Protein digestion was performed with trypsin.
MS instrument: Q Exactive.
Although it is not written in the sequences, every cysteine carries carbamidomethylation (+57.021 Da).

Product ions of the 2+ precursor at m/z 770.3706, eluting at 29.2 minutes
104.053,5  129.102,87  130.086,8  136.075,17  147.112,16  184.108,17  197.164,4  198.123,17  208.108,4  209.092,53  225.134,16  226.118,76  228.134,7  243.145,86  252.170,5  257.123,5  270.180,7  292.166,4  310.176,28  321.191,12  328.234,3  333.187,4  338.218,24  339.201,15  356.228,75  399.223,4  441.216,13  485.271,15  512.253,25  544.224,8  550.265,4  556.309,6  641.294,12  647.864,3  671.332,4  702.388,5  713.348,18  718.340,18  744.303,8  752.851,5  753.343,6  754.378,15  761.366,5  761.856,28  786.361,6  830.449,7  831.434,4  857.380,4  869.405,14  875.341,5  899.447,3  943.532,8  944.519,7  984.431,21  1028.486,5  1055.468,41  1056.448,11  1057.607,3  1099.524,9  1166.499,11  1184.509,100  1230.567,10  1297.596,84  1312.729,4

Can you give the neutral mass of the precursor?
1538.727 Da, i.e. (m/z − 1.00728) × 2.

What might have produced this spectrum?
NKIEADDIEAMYK
Match confidence: 0.99

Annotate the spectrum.
104.053  M immonium
129.102  y1-H2O
130.086  y1-NH3
136.075  Y immonium
147.112  y1
225.134  b2-H2O
226.118  b2-NH3
243.145  b2
292.166  y2-H2O
310.176  y2
328.234  a3
338.218  b3-H2O
339.201  b3-NH3
356.228  b3
441.216  y3
485.271  b4
512.253  y4
550.265  b10^2
556.309  b5
641.294  y5
671.332  b6
713.348  y12^2
754.378  y6
761.366  p-H2O^2
761.856  p-NH3^2
786.361  b7
869.405  y7
899.447  b8
984.431  y8
1028.486  b9
1055.468  y9
1099.524  b10
1166.499  y10-H2O
1184.509  y10
1230.567  b11
1297.596  y11
Likely co-fragmented peptide: VQQQIIQQQLSAR (2+), giving b2 228.134, y3 333.187, y6 702.388, y7 830.449, y8 943.532, y11 1312.729